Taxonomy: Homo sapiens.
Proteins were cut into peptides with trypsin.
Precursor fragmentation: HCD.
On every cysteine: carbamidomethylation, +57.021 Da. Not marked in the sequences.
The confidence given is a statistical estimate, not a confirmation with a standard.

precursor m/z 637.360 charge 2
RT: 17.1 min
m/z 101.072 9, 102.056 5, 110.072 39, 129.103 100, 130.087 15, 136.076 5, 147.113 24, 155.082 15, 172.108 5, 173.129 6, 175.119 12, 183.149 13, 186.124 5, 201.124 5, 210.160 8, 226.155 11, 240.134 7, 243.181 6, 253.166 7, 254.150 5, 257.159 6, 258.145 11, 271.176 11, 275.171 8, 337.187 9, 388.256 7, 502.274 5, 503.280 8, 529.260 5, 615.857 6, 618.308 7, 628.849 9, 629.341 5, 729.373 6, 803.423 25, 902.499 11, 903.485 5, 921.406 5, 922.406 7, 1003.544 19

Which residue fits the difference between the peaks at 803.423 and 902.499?
The step is 99.076; valine (V) has residue mass 99.068 and matches it.

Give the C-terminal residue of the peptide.
Lysine, i.e. K.

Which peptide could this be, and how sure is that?
  [+43.0058]-KVTVGKDDIQK	confident

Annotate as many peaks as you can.
101.07 = immonium Q; 129.10 = y1-H2O; 130.09 = y1-NH3; 147.11 = y1; 172.11 = b1; 243.18 = a2; 253.17 = b2-H2O; 254.15 = b2-NH3; 257.16 = y2-H2O; 258.15 = y2-NH3; 271.18 = b2; 275.17 = y2; 388.26 = y3; 502.27 = y9^2; 503.28 = y4; 618.31 = y5; 628.85 = parent-NH3^2; 729.37 = y6-NH3; 803.42 = y7; 902.50 = y8; 1003.54 = y9

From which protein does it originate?
Myosin-11 (MYH11, P35749), residues 68 to 78.

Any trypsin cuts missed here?
2: after K1 and K6.

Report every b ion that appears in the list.
b1 and b2.

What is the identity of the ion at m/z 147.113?
mz=147.113; ion=y1; description=the last residue (K), charge 1+